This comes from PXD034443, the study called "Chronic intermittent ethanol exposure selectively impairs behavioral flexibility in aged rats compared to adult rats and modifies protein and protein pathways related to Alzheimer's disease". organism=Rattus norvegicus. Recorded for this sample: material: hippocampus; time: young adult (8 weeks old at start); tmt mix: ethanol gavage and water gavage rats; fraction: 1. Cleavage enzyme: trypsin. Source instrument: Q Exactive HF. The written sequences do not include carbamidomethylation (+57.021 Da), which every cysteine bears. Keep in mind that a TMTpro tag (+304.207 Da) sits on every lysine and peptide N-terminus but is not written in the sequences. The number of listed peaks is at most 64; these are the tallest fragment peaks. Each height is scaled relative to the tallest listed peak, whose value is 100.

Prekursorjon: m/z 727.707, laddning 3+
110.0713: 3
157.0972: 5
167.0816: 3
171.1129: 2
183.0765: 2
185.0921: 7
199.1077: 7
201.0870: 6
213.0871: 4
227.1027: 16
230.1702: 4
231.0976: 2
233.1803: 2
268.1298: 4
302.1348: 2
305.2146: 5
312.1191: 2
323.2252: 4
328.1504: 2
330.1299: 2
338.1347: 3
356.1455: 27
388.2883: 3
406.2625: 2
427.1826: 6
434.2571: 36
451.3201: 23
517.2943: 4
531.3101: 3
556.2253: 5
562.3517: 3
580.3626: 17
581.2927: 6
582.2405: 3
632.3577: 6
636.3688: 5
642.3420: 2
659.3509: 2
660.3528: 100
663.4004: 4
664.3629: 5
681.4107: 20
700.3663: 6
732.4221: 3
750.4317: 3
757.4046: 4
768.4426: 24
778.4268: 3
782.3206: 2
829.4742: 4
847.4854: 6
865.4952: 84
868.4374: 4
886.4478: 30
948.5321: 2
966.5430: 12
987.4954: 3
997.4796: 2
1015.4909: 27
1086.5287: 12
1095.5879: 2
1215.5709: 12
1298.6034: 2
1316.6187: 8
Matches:
  EPEPEEAETPSTEK: 0.99
Molecular formula: C81[13C]14H151N17[15N]4O36
Matched intensity: 90%
Cleavages seen: 13 of 13
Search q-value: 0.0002
Residues whose order the peaks leave open: none
Ions assigned: [(157.10, "internal PS-CO"), (167.08, "internal PS-H2O"), (171.11, "internal TP-CO"), (183.08, "internal EA-H2O"), (185.09, "internal PS"), (199.11, "internal TP"), (201.09, "internal EA"), (213.09, "internal ET-H2O"), (227.10, "internal PE"), (231.10, "internal ET"), (302.13, "internal AET"), (305.21, "intact tag"), (312.12, "internal EEA-H2O"), (328.15, "internal ETP"), (330.13, "internal EEA"), (338.13, "internal EPE-H2O"), (356.15, "internal EPE"), (406.26, "a1"), (427.18, "internal PEEA"), (434.26, "b1"), (451.32, "y1"), (531.31, "b2"), (556.23, "internal PEEAE"), (562.35, "y2-H2O"), (580.36, "y2"), (582.24, "internal PEPEE"), (632.36, "a3"), (642.34, "b3-H2O"), (660.35, "b3"), (663.40, "y3-H2O"), (681.41, "y3"), (750.43, "y4-H2O"), (757.40, "b4"), (768.44, "y4"), (847.49, "y5-H2O"), (865.50, "y5"), (868.44, "b5-H2O"), (886.45, "b5"), (948.53, "y6-H2O"), (966.54, "y6"), (987.50, "a6"), (997.48, "b6-H2O"), (1015.49, "b6"), (1086.53, "b7"), (1095.59, "y7"), (1215.57, "b8"), (1298.60, "b9-H2O"), (1316.62, "b9")]